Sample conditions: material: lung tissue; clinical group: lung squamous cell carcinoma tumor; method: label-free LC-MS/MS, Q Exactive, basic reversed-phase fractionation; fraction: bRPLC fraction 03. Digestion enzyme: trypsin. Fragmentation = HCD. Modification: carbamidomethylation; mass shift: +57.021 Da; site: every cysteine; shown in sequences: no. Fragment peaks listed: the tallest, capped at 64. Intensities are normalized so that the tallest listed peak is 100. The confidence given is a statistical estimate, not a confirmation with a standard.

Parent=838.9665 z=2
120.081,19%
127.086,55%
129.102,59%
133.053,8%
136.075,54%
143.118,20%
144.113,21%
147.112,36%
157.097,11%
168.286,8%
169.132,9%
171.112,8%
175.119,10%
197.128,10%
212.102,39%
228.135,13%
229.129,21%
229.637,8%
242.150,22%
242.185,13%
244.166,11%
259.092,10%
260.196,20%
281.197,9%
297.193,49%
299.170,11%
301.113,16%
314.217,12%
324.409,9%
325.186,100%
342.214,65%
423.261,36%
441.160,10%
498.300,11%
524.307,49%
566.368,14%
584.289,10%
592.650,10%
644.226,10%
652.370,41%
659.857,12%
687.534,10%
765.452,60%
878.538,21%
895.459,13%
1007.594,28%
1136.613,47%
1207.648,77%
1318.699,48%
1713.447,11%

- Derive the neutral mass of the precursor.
  In daltons, 1675.918, from (m/z − 1.00728) × 2.

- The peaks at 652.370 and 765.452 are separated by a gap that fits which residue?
  Gap of 113.082 observed, consistent with residue mass 113.084 for leucine or isoleucine (L/I).

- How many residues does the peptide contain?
  Residue count: 14.

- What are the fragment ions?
  y1 +K (147.11) | y2 +L (260.20) | y3 +Y (423.26) | y4 +T (524.31) | y5 +Q (652.37) | y6 +L (765.45) | y7 +I (878.54) | y8 +E (1007.59) | y9 +E (1136.61) | y10 +A (1207.65) | b2 +[+43.0058]-KG (229.13) | b3 +I (342.21) | y1-H2O (129.10) | y2-H2O (242.19) | y11-NH3 (1318.70) | y11-NH3²⁺ (659.86) | b2-NH3 (212.10) | b3-NH3 (325.19) | b8-NH3 (895.46) | a1 (144.11) | a3 (314.22) | internal-GI-CO (143.12) | internal-GI (171.11) | internal-IQ (242.15) | internal-EE (259.09) | internal-GIQ (299.17) | imm Y (136.08)

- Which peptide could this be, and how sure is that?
  [+43.0058]-KGIQAEEILQTYLK (near certain)